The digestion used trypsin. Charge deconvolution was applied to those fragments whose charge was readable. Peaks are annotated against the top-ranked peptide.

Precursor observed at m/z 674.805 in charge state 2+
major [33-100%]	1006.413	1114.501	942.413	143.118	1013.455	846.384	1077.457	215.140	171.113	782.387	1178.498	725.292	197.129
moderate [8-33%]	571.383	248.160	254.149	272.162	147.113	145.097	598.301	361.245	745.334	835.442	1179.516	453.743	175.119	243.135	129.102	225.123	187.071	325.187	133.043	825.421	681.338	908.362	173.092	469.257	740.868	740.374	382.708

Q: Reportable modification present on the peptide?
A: Yes (carbamidomethylation on C5 and oxidation on M7).

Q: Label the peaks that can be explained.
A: y(1) +R (175.119), y(3) +FF (469.257), y(4) +E (598.301), y(5) +M(+15.99) (745.334), y(6) +T (846.384), y(7) +C(+57.02) (1006.413), y(8) +A (1077.457), y(9) +T (1178.498), b(2) +AV (171.113), b(3) +T (272.162), y(5)-CH4SO (681.338), y(6)-CH4SO (782.387), y(7)-CH4SO (942.413), y(8)-CH4SO (1013.455), y(9)-CH4SO (1114.501), b(3)-H2O (254.149), b(4)-H2O (325.187), a(2) (143.118), internal-TA-CO (145.097), internal-TA (173.092), imm. C(cam) (133.043)

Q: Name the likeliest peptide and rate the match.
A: AVTAC(+57.02)TM(+15.99)EFFR, very high, 99%

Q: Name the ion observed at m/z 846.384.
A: m/z 846.384 represents y(6), namely the last 6 residues (TMEFFR), charge 1+.

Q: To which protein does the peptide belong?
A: NADH dehydrogenase [ubiquinone] 1 alpha subcomplex subunit 8 (LOC118280021, A0A2H1VPT1, Spodoptera frugiperda), residues 64 to 74; it is shared, with other genes numbering 1.